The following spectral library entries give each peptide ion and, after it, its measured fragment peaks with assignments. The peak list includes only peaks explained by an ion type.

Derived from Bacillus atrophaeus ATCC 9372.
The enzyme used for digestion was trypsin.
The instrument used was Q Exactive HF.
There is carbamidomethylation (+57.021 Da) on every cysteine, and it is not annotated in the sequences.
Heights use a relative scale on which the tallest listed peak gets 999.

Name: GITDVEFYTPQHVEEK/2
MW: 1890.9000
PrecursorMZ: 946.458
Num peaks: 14
143.117 290 a2
171.112 186 b2
217.081 141 TD internal
316.148 113 TDV internal
369.184 107 b4-H2O
387.187 385 b4
458.261 122 a5
486.257 140 b5
641.322 230 y5
866.437 999 y7
967.485 514 y8
1130.551 452 y9
1277.599 359 y10
1406.668 402 y11
How sure: near certain, 99%

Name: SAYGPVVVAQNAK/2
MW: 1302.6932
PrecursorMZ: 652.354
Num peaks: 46
127.087 43 GP-CO internal
129.102 39 y1-H2O
131.082 171 a2
136.076 999 Y immonium
147.113 34 y1
155.082 115 GP internal
159.076 117 b2
169.133 257 PV-CO internal
193.097 23 YG-CO internal
197.128 225 PV internal
200.103 20 AQ internal
218.149 40 y2
221.093 71 YG internal
254.149 146 GPV internal
296.196 116 PVV internal
304.128 73 b3-H2O
314.146 28 AQN internal
315.164 33 y3-NH3
318.144 20 YGP internal
322.139 79 b3
332.193 94 y3
351.165 26 a4
353.216 86 GPVV internal
361.150 38 b4-H2O
379.160 69 b4
385.181 22 AQNA internal
395.265 26 PVVV internal
417.211 40 YGPV internal
442.239 30 y4-H2O
443.225 53 y4-NH3
458.199 25 b5-H2O
460.251 105 y4
463.276 210 y9²⁺
466.302 24 PVVVA internal
491.785 32 y10²⁺
514.265 31 y5-NH3
531.288 433 y5
557.268 21 b6-H2O
594.361 29 PVVVAQ internal
613.330 26 y6-NH3
630.356 632 y6
729.424 715 y7
828.488 137 y8
925.547 446 y9
982.567 461 y10
1145.631 66 y11
How sure: near certain, 99%